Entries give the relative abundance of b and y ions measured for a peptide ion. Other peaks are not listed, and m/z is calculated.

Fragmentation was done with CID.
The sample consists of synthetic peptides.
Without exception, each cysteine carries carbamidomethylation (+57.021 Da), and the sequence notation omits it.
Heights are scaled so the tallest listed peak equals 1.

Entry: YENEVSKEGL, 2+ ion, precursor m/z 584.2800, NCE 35
```text
- 189.1234;0.056 (y2)
- 267.1501;0.001 (y5 2+)
- 293.1132;0.363 (b2)
- 316.6843;0.004 (y6 2+)
- 318.1660;0.048 (y3)
- 381.2056;0.003 (y7 2+)
- 407.1561;0.102 (b3)
- 425.7007;0.004 (b7 2+)
- 438.2271;0.060 (y8 2+)
- 446.2609;0.250 (y4)
- 490.2220;0.059 (b8 2+)
- 502.7484;0.017 (y9 2+)
- 518.7327;0.208 (b9 2+)
- 533.2930;1.000 (y5)
- 536.1987;0.283 (b4)
- 632.3614;0.609 (y6)
- 635.2672;0.327 (b5)
- 722.2991;0.087 (b6)
- 761.4039;0.164 (y7)
- 850.3941;0.102 (b7)
- 875.4469;0.776 (y8)
- 979.4367;0.207 (b8)
- 1004.4895;0.036 (y9)
- 1036.4581;0.099 (b9)
```

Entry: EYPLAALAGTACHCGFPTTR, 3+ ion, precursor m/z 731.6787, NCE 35
```text
- 237.6372;0.020 (y4 2+)
- 276.1666;0.041 (y2)
- 293.1132;0.057 (b2)
- 311.1714;0.025 (y5 2+)
- 377.2143;0.042 (y3)
- 390.1660;0.051 (b3)
- 419.6974;0.016 (y7 2+)
- 474.2671;0.173 (y4)
- 488.2269;0.088 (y8 2+)
- 503.2500;0.071 (b4)
- 568.2422;0.139 (y9 2+)
- 574.2871;0.125 (b5)
- 621.3355;0.062 (y5)
- 645.3243;0.149 (b6)
- 654.2846;0.270 (y11 2+)
- 678.3243;0.109 (b13 2+)
- 678.3569;0.109 (y6)
- 682.7953;0.887 (y12 2+)
- 718.3139;0.739 (y13 2+)
- 758.3396;0.088 (b14 2+)
- 758.4083;0.088 (b7)
- 774.8560;1.000 (y14 2+)
- 810.3745;0.835 (y15 2+)
- 829.4454;0.092 (b8)
- 838.3876;0.079 (y7)
- 845.8931;0.249 (y16 2+)
- 860.3845;0.164 (b16 2+)
- 886.4669;0.088 (b9)
- 902.4351;0.098 (y17 2+)
- 950.9615;0.595 (y18 2+)
- 959.4348;0.097 (b18 2+)
- 975.4465;0.148 (y8)
- 987.5146;0.051 (b10)
- 1009.9586;0.082 (b19 2+)
- 1032.4932;0.133 (y19 2+)
- 1058.5516;0.035 (b11)
- 1135.4772;0.003 (y9)
- 1206.5143;0.025 (y10)
- 1218.5823;0.049 (b12)
- 1364.5834;0.009 (y12)
- 1719.7617;0.004 (b16)
```

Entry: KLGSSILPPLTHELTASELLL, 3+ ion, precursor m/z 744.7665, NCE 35
```text
- 242.1863;0.001 (b2)
- 245.1860;0.014 (y2)
- 350.2236;0.001 (b7 2+)
- 358.2700;0.002 (y3)
- 386.2398;0.001 (b4)
- 447.2764;0.001 (b9 2+)
- 487.3126;0.008 (y4)
- 554.3422;0.001 (b11 2+)
- 563.3112;0.001 (y10 2+)
- 574.3447;0.014 (y5)
- 586.3559;0.003 (b6)
- 622.8717;0.010 (b12 2+)
- 645.3818;0.008 (y6)
- 687.3930;0.012 (b13 2+)
- 699.4399;0.016 (b7)
- 718.9034;0.001 (y13 2+)
- 767.4298;0.005 (y14 2+)
- 794.4589;0.019 (b15 2+)
- 796.4927;0.001 (b8)
- 823.9718;0.002 (y15 2+)
- 829.9774;0.105 (b16 2+)
- 873.4935;0.045 (b17 2+)
- 880.5139;0.003 (y16 2+)
- 893.5455;0.001 (b9)
- 938.0148;0.344 (b18 2+)
- 967.5459;0.001 (y18 2+)
- 994.5568;1.000 (b19 2+)
- 1006.6295;0.001 (b10)
- 1051.0988;0.065 (b20 2+)
- 1107.6772;0.001 (b11)
- 1125.6150;0.001 (y10)
- 1244.7361;0.001 (b12)
```

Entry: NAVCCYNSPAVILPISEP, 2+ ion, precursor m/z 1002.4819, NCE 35
```text
- 285.1557;0.005 (b3)
- 332.1452;0.018 (y3)
- 445.1864;0.009 (b4)
- 445.2293;0.009 (y4)
- 542.2820;0.337 (y5)
- 605.2170;0.011 (b5)
- 655.3661;0.509 (y6)
- 768.2803;0.148 (b6)
- 768.4502;0.148 (y7)
- 867.5186;0.054 (y8)
- 882.3233;0.097 (b7)
- 938.5557;0.016 (y9)
- 969.3553;0.141 (b8)
- 1035.6085;0.149 (y10)
- 1066.4081;0.003 (b9)
- 1122.6405;0.091 (y11)
- 1137.4452;0.072 (b10)
- 1236.5135;0.296 (b11)
- 1236.6835;0.296 (y12)
- 1349.5977;0.950 (b12)
- 1399.7467;0.019 (y13)
- 1462.6818;1.000 (b13)
- 1559.7345;0.019 (b14)
- 1559.7775;0.019 (y14)
- 1672.8186;0.108 (b15)
- 1719.8081;0.041 (y15)
- 1759.8506;0.027 (b16)
- 1888.8932;0.039 (b17)
- 1889.9136;0.001 (y17)
```

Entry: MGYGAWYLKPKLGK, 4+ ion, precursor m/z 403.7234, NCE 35
```text
- 147.1128;0.004 (y1)
- 159.1128;0.069 (y3 2+)
- 181.4602;0.001 (y5 3+)
- 189.0692;0.022 (b2)
- 204.1343;0.003 (y2)
- 223.1603;0.002 (y4 2+)
- 224.1585;0.001 (y6 3+)
- 261.8532;0.006 (y7 3+)
- 271.6867;0.003 (y5 2+)
- 316.2076;0.110 (y8 3+)
- 317.2183;0.020 (y3)
- 335.7342;0.018 (y6 2+)
- 352.1326;0.011 (b3)
- 378.2341;0.135 (y9 3+)
- 392.2762;0.441 (y7 2+)
- 409.1540;0.016 (b4)
- 420.9203;0.050 (y11 3+)
- 432.5583;0.012 (b11 3+)
- 445.3133;0.005 (y4)
- 470.2531;0.006 (b12 3+)
- 473.8078;0.296 (y8 2+)
- 475.2747;0.247 (y12 3+)
- 480.1911;0.075 (b5)
- 489.2602;0.033 (b13 3+)
- 494.2819;1.000 (y13 3+)
- 542.3661;0.042 (y5)
- 566.8475;0.061 (y9 2+)
- 602.3661;0.029 (y10 2+)
- 630.8768;0.403 (y11 2+)
- 648.3339;0.015 (b11 2+)
- 666.2704;0.033 (b6)
- 670.4610;0.007 (y6)
- 733.3867;0.001 (b13 2+)
- 783.5451;0.001 (y7)
- 829.3338;0.004 (b7)
- 942.4178;0.001 (b8)
- 1070.5128;0.001 (b9)
- 1132.6877;0.001 (y9)
```

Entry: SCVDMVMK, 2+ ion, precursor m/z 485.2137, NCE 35
```text
- 147.1128;0.016 (y1)
- 248.0699;0.340 (b2)
- 278.1533;0.058 (y2)
- 312.1482;0.002 (y5 2+)
- 347.1384;0.075 (b3)
- 361.6824;0.004 (y6 2+)
- 377.2217;0.029 (y3)
- 441.6977;0.089 (y7 2+)
- 462.1653;0.034 (b4)
- 508.2622;0.049 (y4)
- 593.2058;0.015 (b5)
- 623.2891;0.387 (y5)
- 692.2742;0.056 (b6)
- 722.3575;1.000 (y6)
- 823.3147;0.058 (b7)
- 882.3882;0.004 (y7)
```

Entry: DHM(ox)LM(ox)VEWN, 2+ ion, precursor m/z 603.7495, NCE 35
```text
- 253.0931;0.021 (b2)
- 257.1099;0.008 (b4 2+)
- 319.1401;0.363 (y2)
- 380.1618;0.005 (b6 2+)
- 400.1285;0.015 (b3)
- 444.6831;0.042 (b7 2+)
- 448.1827;0.173 (y3)
- 513.2126;0.124 (b4)
- 537.7228;0.709 (b8 2+)
- 546.2361;0.076 (y8 2+)
- 547.2511;0.208 (y4)
- 660.2480;0.256 (b5)
- 694.2865;0.064 (y5)
- 759.3164;0.526 (b6)
- 807.3705;0.013 (y6)
- 888.3590;1.000 (b7)
- 954.4059;0.018 (y7)
- 1074.4384;0.467 (b8)
- 1091.4648;0.003 (y8)
```

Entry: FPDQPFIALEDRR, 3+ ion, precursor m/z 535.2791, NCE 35
```text
- 166.1137;0.095 (y2 2+)
- 175.1190;0.041 (y1)
- 223.6271;0.025 (y3 2+)
- 245.1284;0.047 (b2)
- 288.1484;0.021 (y4 2+)
- 331.2201;0.059 (y2)
- 360.1554;0.043 (b3)
- 380.2090;0.018 (y6 2+)
- 436.7511;0.013 (y7 2+)
- 446.2470;0.020 (y3)
- 488.2140;0.067 (b4)
- 510.2853;0.051 (y8 2+)
- 558.8116;0.277 (y9 2+)
- 575.2896;0.010 (y4)
- 585.2667;0.018 (b5)
- 622.8409;0.362 (y10 2+)
- 680.3544;1.000 (y11 2+)
- 688.3737;0.042 (y5)
- 715.3591;0.062 (b12 2+)
- 728.8808;0.666 (y12 2+)
- 732.3351;0.014 (b6)
- 759.4108;0.013 (y6)
- 845.4192;0.010 (b7)
- 872.4948;0.004 (y7)
- 916.4564;0.010 (b8)
- 1019.5632;0.003 (y8)
- 1029.5404;0.022 (b9)
- 1116.6160;0.001 (y9)
- 1158.5830;0.006 (b10)
- 1273.6100;0.043 (b11)
```

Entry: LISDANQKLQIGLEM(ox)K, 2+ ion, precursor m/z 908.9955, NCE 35
```text
- 294.1482;0.124 (y2)
- 314.2074;0.025 (b3)
- 423.1908;0.072 (y3)
- 429.2344;0.057 (b4)
- 474.2652;0.004 (y8 2+)
- 492.2797;0.005 (b9 2+)
- 500.2715;0.052 (b5)
- 536.2748;0.091 (y4)
- 538.3126;0.010 (y9 2+)
- 556.3090;0.006 (b10 2+)
- 593.2963;0.748 (y5)
- 602.3419;0.012 (y10 2+)
- 614.3144;0.076 (b6)
- 659.3634;0.025 (y11 2+)
- 694.8820;0.404 (y12 2+)
- 706.3804;0.476 (y6)
- 742.3730;0.197 (b7)
- 752.3954;0.235 (y13 2+)
- 762.4250;0.077 (b14 2+)
- 795.9114;1.000 (y14 2+)
- 834.4390;0.345 (y7)
- 852.4535;0.145 (y15 2+)
- 870.4680;0.182 (b8)
- 947.5230;0.460 (y8)
- 983.5520;0.406 (b9)
- 1075.6180;0.337 (y9)
- 1111.6106;0.466 (b10)
- 1203.6765;0.133 (y10)
- 1224.6947;0.726 (b11)
- 1281.7162;0.092 (b12)
- 1317.7195;0.170 (y11)
- 1388.7566;0.092 (y12)
- 1394.8002;0.223 (b13)
- 1503.7836;0.023 (y13)
- 1523.8428;0.320 (b14)
- 1590.8156;0.098 (y14)
- 1670.8782;0.015 (b15)
```

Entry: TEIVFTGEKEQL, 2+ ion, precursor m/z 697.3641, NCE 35
```text
- 231.0975;0.108 (b2)
- 260.1605;0.042 (y2)
- 344.1816;0.172 (b3)
- 352.1847;0.008 (y6 2+)
- 389.2031;0.013 (y3)
- 443.2500;0.223 (b4)
- 503.2662;0.006 (b9 2+)
- 517.2980;0.137 (y4)
- 525.7769;0.001 (y9 2+)
- 567.7875;0.169 (b10 2+)
- 582.3190;0.085 (y10 2+)
- 590.3184;0.129 (b5)
- 631.8168;1.000 (b11 2+)
- 646.3406;0.048 (y5)
- 646.8403;0.048 (y11 2+)
- 703.3621;0.105 (y6)
- 748.3876;0.022 (b7)
- 804.4098;0.282 (y7)
- 877.4302;0.084 (b8)
- 951.4782;0.358 (y8)
- 1005.5251;0.066 (b9)
- 1050.5466;0.127 (y9)
- 1134.5677;0.190 (b10)
- 1163.6306;0.059 (y10)
- 1262.6263;0.043 (b11)
```

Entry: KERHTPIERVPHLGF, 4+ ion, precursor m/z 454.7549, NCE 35
```text
- 166.0863;0.297 (y1)
- 184.4398;0.004 (b4 3+)
- 218.1224;0.001 (b5 3+)
- 223.1077;0.225 (y2)
- 237.1290;0.015 (y4 2+)
- 258.1448;0.016 (b2)
- 275.8292;0.029 (y7 3+)
- 276.1561;0.029 (b4 2+)
- 288.1680;0.009 (b7 3+)
- 318.8434;0.029 (y8 3+)
- 326.6799;0.102 (b5 2+)
- 331.1822;0.004 (b8 3+)
- 335.1896;0.015 (y6 2+)
- 336.1918;0.210 (y3)
- 356.5381;0.023 (y9 3+)
- 375.2063;0.016 (b6 2+)
- 383.2159;0.070 (b9 3+)
- 388.8890;0.155 (y10 3+)
- 414.2459;0.067 (b3)
- 416.2387;0.053 (b10 3+)
- 422.5715;0.094 (y11 3+)
- 431.7483;0.081 (b7 2+)
- 448.5896;0.114 (b11 3+)
- 468.2578;0.055 (y12 3+)
- 473.2507;0.146 (y4)
- 477.7614;0.013 (y8 2+)
- 494.2759;0.763 (b12 3+)
- 496.2696;0.030 (b8 2+)
- 520.2916;0.112 (y13 3+)
- 531.9706;0.258 (b13 3+)
- 534.3035;0.103 (y9 2+)
- 551.3049;1.000 (b4)
- 563.3057;0.270 (y14 3+)
- 570.3035;0.064 (y5)
- 582.8298;0.448 (y10 2+)
- 633.3537;0.058 (y11 2+)
- 652.3525;0.023 (b5)
- 669.3719;0.018 (y6)
- 672.3807;0.031 (b11 2+)
- 701.8831;0.010 (y12 2+)
- 740.9102;0.199 (b12 2+)
- 749.4053;0.003 (b6)
- 797.4523;0.002 (b13 2+)
- 825.9630;0.003 (b14 2+)
- 844.4550;0.003 (y14 2+)
- 862.4894;0.001 (b7)
- 954.5156;0.008 (y8)
- 991.5320;0.002 (b8)
- 1067.5996;0.004 (y9)
- 1164.6523;0.001 (y10)
```

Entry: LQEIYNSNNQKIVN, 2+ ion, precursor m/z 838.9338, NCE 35
```text
- 242.1499;0.021 (b2)
- 345.2133;0.017 (y3)
- 371.1925;0.117 (b3)
- 415.2299;0.002 (y7 2+)
- 473.3082;0.066 (y4)
- 484.2766;0.110 (b4)
- 597.2991;0.011 (y10 2+)
- 601.3668;0.031 (y5)
- 647.3399;0.088 (b5)
- 666.8307;0.146 (b11 2+)
- 715.4097;0.140 (y6)
- 718.3624;0.026 (y12 2+)
- 723.3728;0.554 (b12 2+)
- 761.3828;0.088 (b6)
- 772.9070;1.000 (b13 2+)
- 782.3917;0.046 (y13 2+)
- 829.4526;0.043 (y7)
- 848.4149;0.020 (b7)
- 916.4847;0.106 (y8)
- 962.4578;0.091 (b8)
- 1030.5276;0.154 (y9)
- 1076.5007;0.042 (b9)
- 1193.5909;0.179 (y10)
- 1204.5593;0.158 (b10)
- 1306.6750;0.053 (y11)
- 1332.6543;0.121 (b11)
- 1435.7175;0.061 (y12)
- 1445.7383;0.198 (b12)
- 1544.8068;0.014 (b13)
```